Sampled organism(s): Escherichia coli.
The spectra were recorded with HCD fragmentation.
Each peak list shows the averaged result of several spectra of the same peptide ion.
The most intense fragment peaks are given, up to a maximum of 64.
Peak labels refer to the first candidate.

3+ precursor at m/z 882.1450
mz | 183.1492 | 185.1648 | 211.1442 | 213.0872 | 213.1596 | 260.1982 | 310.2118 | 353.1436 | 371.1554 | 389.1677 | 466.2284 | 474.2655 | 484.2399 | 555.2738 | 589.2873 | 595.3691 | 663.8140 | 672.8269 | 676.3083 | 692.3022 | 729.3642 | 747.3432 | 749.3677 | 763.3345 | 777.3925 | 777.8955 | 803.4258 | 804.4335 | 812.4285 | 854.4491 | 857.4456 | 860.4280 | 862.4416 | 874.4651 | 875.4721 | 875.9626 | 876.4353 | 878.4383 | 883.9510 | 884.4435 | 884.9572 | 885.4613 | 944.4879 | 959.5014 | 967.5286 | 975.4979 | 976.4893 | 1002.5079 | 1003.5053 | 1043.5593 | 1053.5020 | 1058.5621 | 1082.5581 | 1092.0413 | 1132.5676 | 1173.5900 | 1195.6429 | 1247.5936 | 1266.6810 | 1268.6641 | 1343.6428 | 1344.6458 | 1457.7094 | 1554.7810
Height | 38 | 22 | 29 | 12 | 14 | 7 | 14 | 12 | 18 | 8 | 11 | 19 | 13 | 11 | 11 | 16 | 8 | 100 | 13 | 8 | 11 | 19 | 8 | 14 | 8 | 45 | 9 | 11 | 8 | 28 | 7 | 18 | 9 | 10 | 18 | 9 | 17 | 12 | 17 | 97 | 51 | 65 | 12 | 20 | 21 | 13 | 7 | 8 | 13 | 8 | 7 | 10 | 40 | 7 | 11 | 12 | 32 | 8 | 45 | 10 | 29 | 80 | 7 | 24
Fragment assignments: {"y5": 595.3691, "y8 +SGD": 854.4491, "y9 +L": 967.5286, "y10 +D": 1082.5581, "y11 +L": 1195.6429, "y12 +A": 1266.6810, "b18-NH3(2+)": 959.5014, "internal ETAS": 389.1677}
Candidates, best first: {"VNVWLHKETASIALDLSGDGLHLR": "probable, 90%"}
Molecular formula: C118H190N34O35
Monoisotopic mass: 2643.4133 Da
Matched intensity: 16%
Taxon: Escherichia coli
Residues whose order the peaks leave open: V1-I12, S17-D19, G20-R24